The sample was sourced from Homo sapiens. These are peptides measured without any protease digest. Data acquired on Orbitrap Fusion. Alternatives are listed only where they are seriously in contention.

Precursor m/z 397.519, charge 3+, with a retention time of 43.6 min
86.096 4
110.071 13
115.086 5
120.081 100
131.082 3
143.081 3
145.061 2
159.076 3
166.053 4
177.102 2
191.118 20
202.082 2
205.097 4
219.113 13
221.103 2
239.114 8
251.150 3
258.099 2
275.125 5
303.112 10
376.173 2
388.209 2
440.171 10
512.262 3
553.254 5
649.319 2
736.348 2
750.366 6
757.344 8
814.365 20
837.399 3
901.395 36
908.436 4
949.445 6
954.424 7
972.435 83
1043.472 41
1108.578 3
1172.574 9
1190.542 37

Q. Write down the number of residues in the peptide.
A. 11 amino acid residues.

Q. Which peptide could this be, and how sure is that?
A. {"FAASGGFLHHM[Oxidation]": 0.99}

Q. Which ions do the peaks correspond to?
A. 120.081: immonium F | 972.435: y9 | 1043.472: y10 | 1190.542: precursor | 901.395: y8 | 191.118: a2 | 814.365: y7 | 219.113: b2 | 110.071: immonium H | 303.112: y2 | 440.171: y3 | 757.344: y6 | 239.114: y2-CH4SO | 954.424: y9-H2O | 750.366: y7-CH4SO | 115.086: int(AA-CO) | 553.254: y4 | 275.125: int(HH) | 86.096: immonium L/I | 166.053: y1 | 908.436: y9-CH4SO | 205.097: int(GF) | 143.081: int(AA) | 131.082: int(AS-CO) | 837.399: y8-CH4SO | 159.076: int(AS) | 251.150: int(LH) | 202.082: int(SGG) | 376.173: y3-CH4SO | 177.102: int(GF-CO) | 145.061: int(SG) | 388.209: int(LHH)

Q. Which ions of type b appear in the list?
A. b2.